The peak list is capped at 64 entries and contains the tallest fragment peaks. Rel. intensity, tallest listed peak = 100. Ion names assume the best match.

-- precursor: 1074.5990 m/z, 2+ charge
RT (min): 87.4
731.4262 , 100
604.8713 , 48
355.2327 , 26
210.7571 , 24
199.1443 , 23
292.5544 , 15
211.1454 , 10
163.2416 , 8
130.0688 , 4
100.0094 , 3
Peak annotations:
* 731.4262 = y7
* 199.1443 = b2
* 355.2327 = b4
* 211.1454 = int(PL)
Sequences that fit:
#1 VVVGVGDPNPLVAAEGIATLEK, probability 60%
Precursor neutral mass: 2147.183 Da

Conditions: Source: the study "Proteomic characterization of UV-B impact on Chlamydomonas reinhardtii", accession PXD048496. organism=Chlamydomonas reinhardtii. Sample details: material: cells, membrane-enriched pellet; treatment: control (UV-B blocked); time: 16 h; medium: High Salt Medium. Peptides were generated by digestion with trypsin. The mass spectrometer used for acquisition was Q Exactive HF.